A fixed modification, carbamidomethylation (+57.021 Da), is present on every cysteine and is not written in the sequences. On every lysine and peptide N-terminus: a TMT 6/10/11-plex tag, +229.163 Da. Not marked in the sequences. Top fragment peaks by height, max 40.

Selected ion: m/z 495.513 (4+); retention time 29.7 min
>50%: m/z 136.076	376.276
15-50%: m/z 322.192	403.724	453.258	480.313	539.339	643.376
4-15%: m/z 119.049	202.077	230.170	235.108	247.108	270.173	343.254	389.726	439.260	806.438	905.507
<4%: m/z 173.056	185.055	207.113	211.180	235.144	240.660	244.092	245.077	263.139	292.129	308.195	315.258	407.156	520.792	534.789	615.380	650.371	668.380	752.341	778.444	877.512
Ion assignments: {"376.28": "y1 +K", "539.34": "y2 +Y", "270.17": "y2^2", "668.38": "y3 +E", "343.25": "b1 +L", "480.31": "b2 +H", "240.66": "b2^2", "643.38": "b3 +Y", "322.19": "b3^2", "806.44": "b4 +Y", "403.72": "b4^2", "905.51": "b5 +V", "453.26": "b5^2", "534.79": "b6^2 +Y", "650.37": "y3-H2O", "315.26": "a1", "615.38": "a3", "778.44": "a4", "877.51": "a5", "173.06": "int. GD", "207.11": "int. YA-CO", "235.11": "int. YA", "235.14": "int. YV-CO", "244.09": "int. AGD", "245.08": "int. DE", "263.14": "int. YV", "292.13": "int. YAG", "407.16": "int. YAGD", "136.08": "immonium Y", "230.17": "intact tag"}
Best hit: LHYYVYAGDEYK
Estimated probability: 0.50
Lower-ranked matches: IHYYVYAGDEYK (prob. 0.50)

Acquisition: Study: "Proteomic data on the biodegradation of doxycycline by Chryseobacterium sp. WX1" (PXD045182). The sample was prepared from Chryseobacterium sp. P567. Experimental condition: strain: WX1; material: cells; time: 24 h; medium: doxycycline degradation medium. Enzyme: trypsin. Spectra were recorded on Orbitrap Exploris 480 using HCD fragmentation.